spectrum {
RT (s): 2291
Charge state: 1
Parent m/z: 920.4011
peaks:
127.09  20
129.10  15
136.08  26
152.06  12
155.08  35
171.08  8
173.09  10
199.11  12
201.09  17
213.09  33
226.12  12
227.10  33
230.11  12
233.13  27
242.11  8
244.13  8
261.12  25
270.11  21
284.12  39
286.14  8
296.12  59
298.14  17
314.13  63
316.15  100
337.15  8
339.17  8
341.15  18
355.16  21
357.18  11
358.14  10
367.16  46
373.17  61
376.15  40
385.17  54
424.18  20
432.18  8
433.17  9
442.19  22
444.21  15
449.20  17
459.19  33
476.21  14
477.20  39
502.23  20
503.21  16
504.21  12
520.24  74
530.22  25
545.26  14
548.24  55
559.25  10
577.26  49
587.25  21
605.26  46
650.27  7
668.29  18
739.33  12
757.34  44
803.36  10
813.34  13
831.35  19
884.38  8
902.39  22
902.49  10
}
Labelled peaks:
| m/z | ion |
|---|---|
| 127.09 | internal GP-CO |
| 136.08 | imm. Y |
| 155.08 | internal GP |
| 173.09 | internal TA |
| 199.11 | internal PE-CO |
| 201.09 | y2-H2O |
| 213.09 | internal PD |
| 226.12 | internal AGP |
| 227.10 | internal PE |
| 230.11 | internal TAG |
| 233.13 | a2 |
| 261.12 | b2 |
| 284.12 | internal GPE |
| 296.12 | internal PDT-H2O |
| 298.14 | y3-H2O |
| 314.13 | internal PDT |
| 316.15 | y3 |
| 355.16 | y4-H2O |
| 373.17 | y4 |
| 376.15 | b3 |
| 385.17 | internal PDTA |
| 442.19 | internal PDTAG |
| 444.21 | y5 |
| 449.20 | a4 |
| 459.19 | b4-H2O |
| 477.20 | b4 |
| 520.24 | a5 |
| 530.22 | b5-H2O |
| 545.26 | y6 |
| 548.24 | b5 |
| 577.26 | a6 |
| 587.25 | b6-H2O |
| 605.26 | b6 |
| 739.33 | y8-H2O |
| 757.34 | y8 |
| 803.36 | a8 |
| 813.34 | b8-H2O |
| 831.35 | b8 |
| 902.39 | precursor-H2O |
Proposed sequence: YPDTAGPEA, probability 99%
Mods: none | Elemental formula: C40H57N9O16 | Calculated mass: 919.3923 Da | Precursor mass error: +1.6 ppm | Backbone bonds with an ion: 7 of 8 | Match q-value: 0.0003 | Order taken from the database: P7-E8

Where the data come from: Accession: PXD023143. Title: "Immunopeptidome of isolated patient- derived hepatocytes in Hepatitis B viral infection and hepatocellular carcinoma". Source organism: Homo sapiens. Sample details: extract: HLA-I bound peptides (immunoprecipitation). Prep note: protease digestion skipped. Acquired on Orbitrap Fusion Lumos with HCD.